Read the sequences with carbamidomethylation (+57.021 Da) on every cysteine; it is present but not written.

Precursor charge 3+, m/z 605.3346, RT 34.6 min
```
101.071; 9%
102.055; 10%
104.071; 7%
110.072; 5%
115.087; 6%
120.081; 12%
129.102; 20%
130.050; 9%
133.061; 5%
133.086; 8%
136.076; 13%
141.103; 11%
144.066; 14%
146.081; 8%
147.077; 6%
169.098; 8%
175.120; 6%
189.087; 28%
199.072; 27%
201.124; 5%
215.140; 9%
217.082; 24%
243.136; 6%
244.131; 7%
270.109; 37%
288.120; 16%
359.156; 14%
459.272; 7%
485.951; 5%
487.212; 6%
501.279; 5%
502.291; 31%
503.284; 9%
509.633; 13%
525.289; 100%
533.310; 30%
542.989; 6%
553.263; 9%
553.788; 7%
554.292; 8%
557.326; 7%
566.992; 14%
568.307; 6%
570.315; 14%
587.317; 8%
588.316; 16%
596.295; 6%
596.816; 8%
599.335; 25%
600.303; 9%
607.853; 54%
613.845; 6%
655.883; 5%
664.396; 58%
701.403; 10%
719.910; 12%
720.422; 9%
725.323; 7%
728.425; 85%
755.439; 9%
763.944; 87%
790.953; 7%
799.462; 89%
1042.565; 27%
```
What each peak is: 101.071 = Imm-Q | 102.055 = Imm-E | 189.087 = a2 | 199.072 = b2-18 | 215.140 = internal IT | 217.082 = b2 | 243.136 = internal LE | 244.131 = internal TAA | 270.109 = b3-18 | 288.120 = b3 | 359.156 = b4 | 459.272 = y5 | 487.212 = b5 | 509.633 = y14(3+) | 533.310 = y15(3+) | 557.326 = y10(2+) | 566.992 = y16(3+) | 588.316 = y6 | 599.335 = parent-18(3+) | 600.303 = b6 | 607.853 = y11(2+) | 613.845 = b11(2+) | 655.883 = y12-17(2+) | 664.396 = y12(2+) | 701.403 = y7 | 719.910 = y13-17(2+) | 728.425 = y13(2+) | 755.439 = y14-17(2+) | 763.944 = y14(2+) | 790.953 = y15-17(2+) | 799.462 = y15(2+)
Peptide: DTAAQITQRKLEAARAA [near certain, 99%]
Modifications: none | Monoisotopic mass: 1812.9806 Da | Bonds covered: 10 of 16 | Protein: HLA class I histocompatibility antigen, C alpha chain (HLA-C, P10321) | Protein's organism: Homo sapiens | Neutral mass: 1812.982 Da

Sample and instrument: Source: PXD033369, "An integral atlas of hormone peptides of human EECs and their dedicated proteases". Material from Homo sapiens was analysed. Recorded for this sample: genotype: wild type. Digestion: none; peptides measured without protease treatment. Instrument used: Orbitrap Exploris 480.